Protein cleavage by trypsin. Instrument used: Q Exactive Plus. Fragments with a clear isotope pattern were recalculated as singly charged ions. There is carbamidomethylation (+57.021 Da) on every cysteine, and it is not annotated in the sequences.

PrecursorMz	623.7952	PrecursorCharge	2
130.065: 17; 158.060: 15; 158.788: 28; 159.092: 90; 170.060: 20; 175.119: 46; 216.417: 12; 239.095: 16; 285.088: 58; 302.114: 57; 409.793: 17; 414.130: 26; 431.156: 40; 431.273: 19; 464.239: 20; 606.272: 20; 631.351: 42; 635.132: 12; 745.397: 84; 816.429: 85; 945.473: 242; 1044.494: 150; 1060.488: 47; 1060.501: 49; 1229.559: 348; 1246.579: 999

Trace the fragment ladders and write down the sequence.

The precursor has m/z 623.7952 and charge 2+, which gives a neutral mass of 1245.576 Da.

The y ladder begins at 19.018 (water plus a proton) and is read from the C-terminus:
y1 175.119: +156.101 = R
y3 431.273: +256.154 = a gap consistent with K + Q
y5 631.351: +200.078 = a gap consistent with A + E
y6 745.397: +114.046 = N
y7 816.429: +71.032 = A
y8 945.473: +129.044 = E
y9 1060.501: +115.028 = D
Step from the last y ion to MH+: 186.08 = W

The b ladder begins at 1.007 (a proton) and is read from the N-terminus:
b2 302.114: +301.107 = a gap consistent with D + W
b3 431.156: +129.042 = E

So far the sequence reads WDEAN[200.078 Da][256.154 Da]R, with masses in place of the unread parts.

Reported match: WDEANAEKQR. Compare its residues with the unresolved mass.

The gap of 200.078 is AE, calculated 200.080.
The gap of 256.154 is KQ, calculated 256.154.
Total: 1245.574 Da calculated, 1245.576 Da from the precursor.

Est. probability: 99%
Interpreted peaks:
| m/z | ion |
|---|---|
| 175.119 | y1 |
| 431.273 | y3 |
| 631.351 | y5 |
| 745.397 | y6 |
| 816.429 | y7 |
| 945.473 | y8 |
| 1060.501 | y9 |
| 302.114 | b2 |
| 431.156 | b3 |
| 464.239 | y8-H2O++ |
| 1246.579 | parent |
| 159.092 | imm W |